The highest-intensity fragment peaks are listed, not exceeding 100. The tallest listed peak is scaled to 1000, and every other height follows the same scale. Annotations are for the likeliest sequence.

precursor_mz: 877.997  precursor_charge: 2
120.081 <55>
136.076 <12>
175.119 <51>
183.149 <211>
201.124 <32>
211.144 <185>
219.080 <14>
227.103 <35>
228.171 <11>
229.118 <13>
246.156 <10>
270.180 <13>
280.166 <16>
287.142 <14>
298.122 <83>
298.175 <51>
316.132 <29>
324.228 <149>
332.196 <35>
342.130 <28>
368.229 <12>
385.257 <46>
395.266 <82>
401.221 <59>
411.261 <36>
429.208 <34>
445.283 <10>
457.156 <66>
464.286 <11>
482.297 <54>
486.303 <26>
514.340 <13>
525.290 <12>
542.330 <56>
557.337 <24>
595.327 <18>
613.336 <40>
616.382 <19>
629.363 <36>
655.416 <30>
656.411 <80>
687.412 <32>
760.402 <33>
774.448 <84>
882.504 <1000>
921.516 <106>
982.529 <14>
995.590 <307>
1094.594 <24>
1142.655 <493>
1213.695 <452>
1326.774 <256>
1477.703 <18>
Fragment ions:
175.119 y1 +R
385.257 y3 +PL
486.303 y4 +T
557.337 y5 +A
656.411 y6 +V
882.504 y8 +PE
995.590 y9 +L
1142.655 y10 +F
1213.695 y11 +A
1326.774 y12 +L
219.080 b2 +MS
316.132 b3 +P
613.336 b6 +ILA
760.402 b7 +F
368.229 y3-NH3
298.122 b3-H2O
595.327 b6-H2O
183.149 int(PI-CO)
201.124 int(EV-CO)
211.144 int(PI)
227.103 int(PE)
229.118 int(EV)
280.166 int(SPI-H2O)
298.175 int(SPI)
324.228 int(PIL)
332.196 int(LAF)
395.266 int(PILA)
411.261 int(SPIL)
445.283 int(ILAF)
542.330 int(PILAF)
655.416 int(PILAFL)
120.081 imm F
Best candidate: MSPILAFLPEVATPLR
Probability correct: 0.99
Other candidates: none
Modifications: none | Formula: C82H135N19O21S | Calculated mass: 1753.9801 Da | Share of listed intensity explained: 86% | Source protein: Pretranslocation protein, alpha subunit, putative (Tb11.02.4100, Q385E6) | Residues: 8-23

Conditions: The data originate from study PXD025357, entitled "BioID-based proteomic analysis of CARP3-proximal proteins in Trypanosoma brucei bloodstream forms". Sample origin: Trypanosoma brucei. The sample: material: cells; time: bloodstream form. Digest: trypsin. For these measurements the instrument was Q Exactive. Fragment peaks have been charge-reduced to 1+ wherever their charge could be determined.